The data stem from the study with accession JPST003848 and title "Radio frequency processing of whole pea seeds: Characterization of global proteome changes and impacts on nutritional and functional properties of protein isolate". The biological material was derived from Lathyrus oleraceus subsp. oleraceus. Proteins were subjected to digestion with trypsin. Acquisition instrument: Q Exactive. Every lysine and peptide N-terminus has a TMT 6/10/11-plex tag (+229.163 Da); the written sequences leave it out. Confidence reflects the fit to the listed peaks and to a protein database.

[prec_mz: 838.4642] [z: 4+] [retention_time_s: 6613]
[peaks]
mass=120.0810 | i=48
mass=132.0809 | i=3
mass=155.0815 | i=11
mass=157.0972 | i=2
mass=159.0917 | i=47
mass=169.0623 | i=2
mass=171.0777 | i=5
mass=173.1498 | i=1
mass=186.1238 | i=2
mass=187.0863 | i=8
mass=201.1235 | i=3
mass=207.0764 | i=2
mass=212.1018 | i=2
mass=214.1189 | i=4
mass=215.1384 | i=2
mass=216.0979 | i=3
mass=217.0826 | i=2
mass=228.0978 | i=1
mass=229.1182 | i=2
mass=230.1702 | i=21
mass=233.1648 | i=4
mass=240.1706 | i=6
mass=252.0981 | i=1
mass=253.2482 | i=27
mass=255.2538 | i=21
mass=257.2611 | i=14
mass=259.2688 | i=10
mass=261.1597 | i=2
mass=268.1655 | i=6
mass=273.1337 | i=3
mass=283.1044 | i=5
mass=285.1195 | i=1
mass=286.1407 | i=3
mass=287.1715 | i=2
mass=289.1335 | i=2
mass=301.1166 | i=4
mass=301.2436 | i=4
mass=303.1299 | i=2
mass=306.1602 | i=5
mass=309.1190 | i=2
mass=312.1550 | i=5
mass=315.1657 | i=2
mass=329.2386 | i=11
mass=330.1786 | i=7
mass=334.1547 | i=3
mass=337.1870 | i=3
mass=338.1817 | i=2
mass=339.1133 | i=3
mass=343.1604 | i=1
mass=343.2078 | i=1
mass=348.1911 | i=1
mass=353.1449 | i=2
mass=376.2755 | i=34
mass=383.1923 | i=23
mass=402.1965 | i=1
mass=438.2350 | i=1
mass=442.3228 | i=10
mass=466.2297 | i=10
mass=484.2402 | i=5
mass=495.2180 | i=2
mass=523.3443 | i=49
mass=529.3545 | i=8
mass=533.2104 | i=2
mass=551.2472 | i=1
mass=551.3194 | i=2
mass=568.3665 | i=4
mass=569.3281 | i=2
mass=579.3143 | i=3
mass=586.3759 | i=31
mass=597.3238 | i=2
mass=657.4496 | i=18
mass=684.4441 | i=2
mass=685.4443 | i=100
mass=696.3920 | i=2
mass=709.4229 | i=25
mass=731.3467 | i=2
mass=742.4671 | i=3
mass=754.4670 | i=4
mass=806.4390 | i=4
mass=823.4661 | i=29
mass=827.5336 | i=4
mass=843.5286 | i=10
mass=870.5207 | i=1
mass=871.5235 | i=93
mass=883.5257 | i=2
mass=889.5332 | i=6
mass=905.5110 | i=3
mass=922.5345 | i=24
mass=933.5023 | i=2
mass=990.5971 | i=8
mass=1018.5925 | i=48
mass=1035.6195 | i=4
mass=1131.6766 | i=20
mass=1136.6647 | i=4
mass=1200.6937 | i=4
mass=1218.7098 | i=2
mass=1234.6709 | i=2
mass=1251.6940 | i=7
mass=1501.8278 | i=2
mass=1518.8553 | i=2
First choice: VLSGVWFLSTGGVEGNPGIDTIVNWFK (99%)
Explained intensity: 81%; Bond coverage: 18 of 26; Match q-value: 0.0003; Protein match: Uncharacterized protein (KIW84_013360, A0A9D5BK51); Residues: 125-151; Precursor neutral mass: 3349.828 Da; Order not fixed by the main ion series: T10-N16, P17-I19
Peaks accounted for:
376.2755 → y1
523.3443 → y2
709.4229 → y3
823.4661 → y4
922.5345 → y5
1035.6195 → y6
1136.6647 → y7
1251.6940 → y8
1518.8553 → y11
329.2386 → b1
442.3228 → b2
529.3545 → b3
586.3759 → b4
685.4443 → b5
871.5235 → b6
1018.5925 → b7
1131.6766 → b8
1218.7098 → b9
806.4390 → y4-NH3
905.5110 → y5-NH3
1234.6709 → y8-NH3
1501.8278 → y11-NH3
568.3665 → b4-H2O
1200.6937 → b9-H2O
301.2436 → a1
657.4496 → a5
843.5286 → a6
990.5971 → a7
155.0815 → internal PG
157.0972 → internal GV
186.1238 → internal VN-CO
201.1235 → internal LS
212.1018 → internal NP
214.1189 → internal VN
215.1384 → internal TI
216.0979 → internal TGG
217.0826 → internal DT
229.1182 → internal VE
233.1648 → internal FL-CO
261.1597 → internal FL
268.1655 → internal PGI
283.1044 → internal EGN-H2O
286.1407 → internal GVE
301.1166 → internal EGN
303.1299 → internal STGG
306.1602 → internal WF-CO
315.1657 → internal TGGV
330.1786 → internal FLS-H2O
334.1547 → internal WF
343.1604 → internal GGVE
348.1911 → internal FLS
383.1923 → internal PGID
484.2402 → internal PGIDT
597.3238 → internal PGIDTI
120.0810 → immonium F
159.0917 → immonium W
230.1702 → tag ion